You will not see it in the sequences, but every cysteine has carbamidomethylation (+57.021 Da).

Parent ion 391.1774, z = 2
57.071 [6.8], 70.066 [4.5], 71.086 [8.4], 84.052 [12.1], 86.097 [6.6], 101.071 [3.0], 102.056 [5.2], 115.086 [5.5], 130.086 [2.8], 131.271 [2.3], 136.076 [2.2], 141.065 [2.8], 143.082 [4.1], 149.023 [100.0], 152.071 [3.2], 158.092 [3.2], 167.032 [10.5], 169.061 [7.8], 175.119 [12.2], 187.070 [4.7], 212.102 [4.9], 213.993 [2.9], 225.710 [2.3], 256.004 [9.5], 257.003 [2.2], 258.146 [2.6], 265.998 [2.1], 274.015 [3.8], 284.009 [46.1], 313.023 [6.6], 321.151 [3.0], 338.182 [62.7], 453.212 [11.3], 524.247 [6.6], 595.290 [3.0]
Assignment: EGAADYR - high, 99%
Monoisotopic mass: 780.3402 Da; Precursor error: +0.0 ppm; Bonds covered: 5 of 6; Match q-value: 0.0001; Protein: Aspartyl/glutamyl-tRNA(Asn/Gln) amidotransferase subunit B (gatB, Q04M42); Location: 264-270; Measured neutral mass: 780.340 Da; Order not fixed by the main ion series: E1-G2
Labelled peaks: [(338.182, "y2"), (175.119, "y1"), (453.212, "y3"), (169.061, "b2-18"), (524.247, "y4"), (102.056, "a1"), (187.070, "b2"), (158.092, "y1-17"), (321.151, "y2-17"), (595.290, "y5"), (136.076, "immonium Y")]

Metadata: Organisms in this study: Streptococcus pneumoniae TIGR4 and Streptococcus pneumoniae D39. Cell lysates of Streptococcus pneumoniae strains TIGR4, a TIGR4 prp deletion mutant and D39 were fractionated by size-exclusion chromatography to identify an unknown protease. Protein bands from SDS-PAGE of the collected fractions were excised and identified by LC-MS/MS. Proteins were digested with trypsin. Spectrometer: Q Exactive HF.